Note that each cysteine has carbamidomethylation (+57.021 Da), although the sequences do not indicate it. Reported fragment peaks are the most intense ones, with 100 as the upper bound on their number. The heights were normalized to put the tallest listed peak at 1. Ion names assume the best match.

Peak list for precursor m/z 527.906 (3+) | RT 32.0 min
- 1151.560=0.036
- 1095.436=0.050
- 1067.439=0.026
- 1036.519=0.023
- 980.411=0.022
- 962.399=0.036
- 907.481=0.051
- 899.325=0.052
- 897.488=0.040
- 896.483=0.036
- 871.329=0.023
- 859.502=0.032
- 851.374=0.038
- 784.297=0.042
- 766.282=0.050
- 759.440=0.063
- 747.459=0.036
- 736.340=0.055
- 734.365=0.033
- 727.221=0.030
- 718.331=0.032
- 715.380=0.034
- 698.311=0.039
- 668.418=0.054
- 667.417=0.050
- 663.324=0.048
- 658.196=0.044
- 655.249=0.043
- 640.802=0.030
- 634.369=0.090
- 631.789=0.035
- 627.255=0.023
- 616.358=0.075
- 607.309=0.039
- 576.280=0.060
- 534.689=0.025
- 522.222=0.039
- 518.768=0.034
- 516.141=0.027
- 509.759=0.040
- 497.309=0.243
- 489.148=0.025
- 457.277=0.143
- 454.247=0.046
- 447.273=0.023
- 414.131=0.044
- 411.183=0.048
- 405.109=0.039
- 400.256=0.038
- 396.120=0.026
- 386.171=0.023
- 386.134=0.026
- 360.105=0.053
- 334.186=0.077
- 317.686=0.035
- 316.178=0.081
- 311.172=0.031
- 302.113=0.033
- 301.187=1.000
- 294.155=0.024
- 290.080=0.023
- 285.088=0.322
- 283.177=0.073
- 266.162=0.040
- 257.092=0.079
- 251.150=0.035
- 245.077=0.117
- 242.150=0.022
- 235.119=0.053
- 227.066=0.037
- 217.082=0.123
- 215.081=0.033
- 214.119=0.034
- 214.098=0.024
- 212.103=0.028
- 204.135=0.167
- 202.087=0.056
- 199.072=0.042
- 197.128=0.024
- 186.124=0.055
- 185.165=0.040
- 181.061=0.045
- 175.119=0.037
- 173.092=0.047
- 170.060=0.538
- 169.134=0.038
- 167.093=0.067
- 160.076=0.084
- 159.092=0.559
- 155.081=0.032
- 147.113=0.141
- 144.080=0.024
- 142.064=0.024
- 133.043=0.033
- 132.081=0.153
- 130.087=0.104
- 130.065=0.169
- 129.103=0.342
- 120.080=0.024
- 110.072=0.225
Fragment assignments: y1 (147.11) | y2 (204.14) | y3 (301.19) | y4 (400.26) | y5 (497.31) | y6 (634.37) | y6++ (317.69) | y7 (747.46) | y8 (907.48) | y8++ (454.25) | y9 (1036.52) | y9++ (518.77) | y10 (1151.56) | y10++ (576.28) | y11++ (640.80) | y12++ (698.31) | b2 (302.11) | y1-H2O (129.10) | y1-NH3 (130.09) | y2-H2O (186.12) | y3-H2O (283.18) | y9-H2O++ (509.76) | y11-H2O++ (631.79) | HPV internal (334.19) | DED internal (360.11) | DEC internal (405.11) | CIH internal (411.18) | IHPV internal (447.27) | DEDE internal (489.15) | immonium H (110.07) | immonium C(cam) (133.04) | immonium W (159.09)
Best candidate: WDEDECIHPVPGK - 0.99
Formula: C69H100N18O23S
Theoretical neutral mass: 1580.6929 Da
Intensity explained: 49%
Bond coverage: 12 of 12
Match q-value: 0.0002
Residues the ladder does not order: none

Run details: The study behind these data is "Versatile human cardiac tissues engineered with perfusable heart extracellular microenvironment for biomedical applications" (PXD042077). The sample was sourced from Sus scrofa domesticus. Conditions of this sample: material: decellularized heart extracellular matrix hydrogel. The sample was digested using trypsin. Which instrument and fragmentation? Q Exactive HF and HCD.